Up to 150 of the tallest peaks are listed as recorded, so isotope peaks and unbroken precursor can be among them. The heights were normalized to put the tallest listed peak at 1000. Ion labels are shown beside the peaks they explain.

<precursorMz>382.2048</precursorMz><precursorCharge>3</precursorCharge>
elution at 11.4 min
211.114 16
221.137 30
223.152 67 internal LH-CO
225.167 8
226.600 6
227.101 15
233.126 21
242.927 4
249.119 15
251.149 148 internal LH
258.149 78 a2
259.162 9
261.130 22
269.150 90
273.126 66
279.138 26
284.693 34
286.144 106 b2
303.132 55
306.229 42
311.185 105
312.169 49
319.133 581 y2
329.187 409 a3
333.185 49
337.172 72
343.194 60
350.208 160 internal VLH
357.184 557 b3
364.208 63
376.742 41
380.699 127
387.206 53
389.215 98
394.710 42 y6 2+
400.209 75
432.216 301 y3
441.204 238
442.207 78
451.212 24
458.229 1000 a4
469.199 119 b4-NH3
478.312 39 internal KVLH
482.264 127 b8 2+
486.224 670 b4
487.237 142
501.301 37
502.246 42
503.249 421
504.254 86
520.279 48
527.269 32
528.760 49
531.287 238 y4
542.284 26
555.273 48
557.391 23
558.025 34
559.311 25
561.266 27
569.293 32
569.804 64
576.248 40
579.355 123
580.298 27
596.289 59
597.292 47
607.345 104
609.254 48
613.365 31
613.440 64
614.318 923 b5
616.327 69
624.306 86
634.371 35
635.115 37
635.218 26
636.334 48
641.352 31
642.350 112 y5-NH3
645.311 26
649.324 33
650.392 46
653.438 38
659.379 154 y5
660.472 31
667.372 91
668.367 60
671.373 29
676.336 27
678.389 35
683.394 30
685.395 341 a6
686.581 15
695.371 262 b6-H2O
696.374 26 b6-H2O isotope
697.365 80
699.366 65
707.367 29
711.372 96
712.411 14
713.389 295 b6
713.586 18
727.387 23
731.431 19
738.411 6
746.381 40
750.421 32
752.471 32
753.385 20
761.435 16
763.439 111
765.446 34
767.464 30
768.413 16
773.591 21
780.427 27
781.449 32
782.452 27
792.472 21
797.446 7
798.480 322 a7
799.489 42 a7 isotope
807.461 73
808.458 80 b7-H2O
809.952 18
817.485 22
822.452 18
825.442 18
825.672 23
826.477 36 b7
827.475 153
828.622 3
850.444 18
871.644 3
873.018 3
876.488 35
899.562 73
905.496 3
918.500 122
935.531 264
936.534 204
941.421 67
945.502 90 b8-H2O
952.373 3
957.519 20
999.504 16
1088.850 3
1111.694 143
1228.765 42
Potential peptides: {"REAEKVLHY": "99%"}
Mods: none
Error: -9.7 ppm
Matched intensity: 54%
Protein: Rab3 GTPase-activating protein catalytic subunit (RAB3GAP1, Q15042)
Protein positions: 759-767
Organism: Homo sapiens
Residues whose order the peaks leave open: R1-E2

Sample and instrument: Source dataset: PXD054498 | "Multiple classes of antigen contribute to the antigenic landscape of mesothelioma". Sample source (organism): Homo sapiens. Recorded for this sample: material: pleural effusion cells; clinical group: epithelioid malignant pleural mesothelioma; extract: HLA class I peptides (W6/32 immunoprecipitation). The peptides went into the measurement without being digested by a protease. Data were collected on Bruker Daltonics timsTOF series.